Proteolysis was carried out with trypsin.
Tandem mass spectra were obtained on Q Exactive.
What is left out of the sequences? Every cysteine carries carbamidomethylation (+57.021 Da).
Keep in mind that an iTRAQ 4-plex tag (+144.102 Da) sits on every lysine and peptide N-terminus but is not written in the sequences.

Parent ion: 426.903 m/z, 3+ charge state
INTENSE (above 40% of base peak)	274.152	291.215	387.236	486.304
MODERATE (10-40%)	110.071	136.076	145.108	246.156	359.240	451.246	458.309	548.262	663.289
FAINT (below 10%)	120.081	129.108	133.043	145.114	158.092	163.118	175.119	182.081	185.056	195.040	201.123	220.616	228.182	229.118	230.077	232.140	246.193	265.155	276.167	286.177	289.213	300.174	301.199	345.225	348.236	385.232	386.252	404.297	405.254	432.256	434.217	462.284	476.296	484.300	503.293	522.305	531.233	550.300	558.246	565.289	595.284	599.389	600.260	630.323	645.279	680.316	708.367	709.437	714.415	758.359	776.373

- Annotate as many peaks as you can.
  387.236 -> b2, 486.304 -> b3, 291.215 -> y1, 274.152 -> b1, 451.246 -> y2, 663.289 -> y4-NH3, 458.309 -> a3, 145.108 -> cleaved tag, 548.262 -> y3-NH3, 246.156 -> a1, 359.240 -> a2, 565.289 -> y3, 714.415 -> b5, 133.043 -> immonium C(cam), 599.389 -> b4, 680.316 -> y4, 229.118 -> internal LD, 434.217 -> y2-NH3, 776.373 -> y5-NH3, 230.077 -> internal DN, 201.123 -> internal LD-CO

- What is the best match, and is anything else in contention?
  ELVLDNCK
Chance of being right: 99%

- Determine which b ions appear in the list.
  b1, b2, b3, b4 and b5.

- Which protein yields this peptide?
  Acidic leucine-rich nuclear phosphoprotein 32 family member A (Anp32a, O35381), residues 21 to 28; the same sequence is also encoded elsewhere (other genes: 1).